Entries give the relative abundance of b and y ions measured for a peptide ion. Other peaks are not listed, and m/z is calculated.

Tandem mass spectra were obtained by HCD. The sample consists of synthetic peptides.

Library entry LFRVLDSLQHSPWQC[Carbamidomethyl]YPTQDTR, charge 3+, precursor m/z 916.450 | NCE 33
276.167: 100 = y2
1072.615: 95 = b9
717.353: 80 = y6
1451.637: 75 = y11
648.857: 64 = b11++
1040.447: 48 = y8
744.440: 47 = b6
880.416: 40 = y7
1168.505: 37 = y9
1296.706: 36 = b11
726.322: 34 = y11++
605.341: 33 = b10++
175.119: 30 = y1
944.556: 24 = b8
1209.674: 23 = b10
1354.584: 23 = y10
769.838: 23 = y12++
831.472: 20 = b7
934.467: 16 = b15++
1002.455: 16 = y16++

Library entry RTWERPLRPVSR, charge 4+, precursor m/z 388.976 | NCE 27
412.759: 100 = y7++
365.877: 59 = b8+++
466.265: 53 = y11+++
458.272: 42 = y4
365.193: 38 = b5++
460.262: 29 = b11+++
327.542: 27 = y8+++
229.640: 19 = y4++
175.119: 19 = y1
470.262: 17 = b7++
573.278: 17 = b4
444.235: 15 = b3
262.151: 14 = y2
432.583: 11 = y10+++
431.251: 7 = b10+++
275.508: 6 = y7+++
364.232: 4 = y6++
361.219: 4 = y3
258.156: 4 = b2
287.143: 3 = b4++

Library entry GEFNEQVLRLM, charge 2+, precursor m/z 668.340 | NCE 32
532.328: 100 = y4
759.455: 92 = y6
419.243: 89 = y3
631.396: 82 = y5
1002.540: 80 = y8
888.497: 70 = y7
187.071: 35 = b2
1149.609: 27 = y9
1073.537: 26 = b9
263.142: 22 = y2
150.058: 15 = y1
334.140: 11 = b3
577.225: 7 = b5

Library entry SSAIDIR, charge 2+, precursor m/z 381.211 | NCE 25
587.351: 100 = y5
288.203: 82 = y2
516.314: 49 = y4
403.230: 43 = y3
175.071: 33 = b2
674.383: 15 = y6
246.108: 10 = b3
175.119: 6 = y1
258.661: 4 = y4++
294.179: 3 = y5++
337.695: 3 = y6++
359.193: 1 = b4
474.219: 1 = b5

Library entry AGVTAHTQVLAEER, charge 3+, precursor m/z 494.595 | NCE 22
627.826: 100 = y11++
705.870: 48 = y13++
504.241: 42 = y4
677.360: 34 = y12++
617.325: 26 = y5
865.453: 17 = b9
577.302: 15 = y10++
766.384: 11 = b8
228.134: 9 = b3
383.696: 9 = b8++
309.166: 9 = y5++
489.772: 7 = b10++
541.783: 7 = y9++
129.066: 7 = b2
716.394: 7 = y6
304.162: 5 = y2
329.182: 4 = b4
945.500: 3 = y8
638.326: 3 = b7
252.624: 2 = y4++
358.701: 2 = y6++
175.119: 2 = y1
525.291: 2 = b11++
844.452: 2 = y7
537.278: 2 = b6
978.537: 1 = b10
319.666: 1 = b7++
473.254: 1 = y8++
400.219: 1 = b5

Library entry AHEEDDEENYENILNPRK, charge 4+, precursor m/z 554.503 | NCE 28
630.838: 100 = y10++
573.817: 68 = y9++
697.242: 65 = b6
545.265: 62 = y13+++
492.285: 59 = y8++
826.285: 58 = b7
695.360: 56 = y11++
147.113: 43 = y1
627.394: 42 = y5
514.310: 41 = y4
400.267: 35 = y3
582.215: 31 = b5
427.764: 29 = y7++
854.521: 24 = y7
467.188: 14 = b4
209.103: 13 = b2
338.146: 13 = b3
349.125: 8 = b6++
382.880: 8 = y9+++

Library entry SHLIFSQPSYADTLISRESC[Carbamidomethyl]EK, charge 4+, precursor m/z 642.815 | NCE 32
878.415: 100 = y15++
338.182: 63 = b3
786.372: 54 = y13++
451.266: 51 = b4
829.888: 48 = y14++
704.840: 46 = y12++
225.098: 44 = b2
598.335: 41 = b5
585.945: 40 = y15+++
669.322: 27 = y11++
147.113: 22 = y1
611.808: 22 = y10++
895.394: 17 = y7
813.425: 17 = b7
685.367: 17 = b6
1008.478: 17 = y8
1222.610: 7 = y10
1337.637: 7 = y11
1408.674: 6 = y12
276.155: 5 = y2
504.743: 5 = y8++
616.309: 5 = b11++

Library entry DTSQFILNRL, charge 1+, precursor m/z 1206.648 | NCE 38
579.241: 100 = b5
1091.621: 93 = y9
432.173: 87 = b4
217.082: 80 = b2
402.246: 41 = y3
515.330: 40 = y4

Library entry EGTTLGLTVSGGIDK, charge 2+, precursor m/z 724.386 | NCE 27
946.520: 100 = y10
776.415: 43 = y8
576.299: 22 = y6
1059.604: 21 = y11
889.499: 16 = y9
675.367: 15 = y7
489.267: 9 = y5
1160.652: 9 = y12
502.251: 6 = b5
262.140: 5 = y2
288.119: 5 = b3
389.167: 5 = b4
187.071: 3 = b2
432.245: 3 = y4
559.272: 2 = b6
672.356: 2 = b7
147.113: 2 = y1
872.472: 2 = b9
580.830: 1 = y12++
375.224: 1 = y3
773.404: 1 = b8
631.354: 1 = y13++
530.306: 1 = y11++
1261.700: 1 = y13
959.504: 1 = b10
1073.547: 1 = b12

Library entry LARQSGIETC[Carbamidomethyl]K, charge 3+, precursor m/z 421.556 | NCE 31
613.342: 100 = b6
537.234: 45 = y4
307.143: 42 = y2
575.288: 40 = y10++
408.191: 36 = y3
147.113: 20 = y1
726.426: 14 = b7
539.769: 10 = y9++
650.318: 10 = y5
556.320: 8 = b5
341.230: 4 = b3
707.339: 4 = y6
307.174: 3 = b6++
185.128: 3 = b2
469.288: 3 = b4

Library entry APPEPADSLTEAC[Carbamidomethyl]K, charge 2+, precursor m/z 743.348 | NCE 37
169.097: 100 = b2
1091.504: 96 = y10
307.143: 50 = y2
608.271: 50 = y5
1317.599: 43 = y12
707.830: 43 = y13++
378.181: 35 = y3
808.387: 35 = y7
266.150: 24 = b3
395.193: 24 = b4
546.255: 23 = y10++
507.223: 22 = y4
923.414: 20 = y8
147.113: 18 = y1
721.355: 15 = y6
994.451: 15 = y9
1220.546: 8 = y11
678.309: 7 = b7
1108.516: 4 = b11
659.303: 2 = y12++
563.282: 1 = b6
878.425: 1 = b9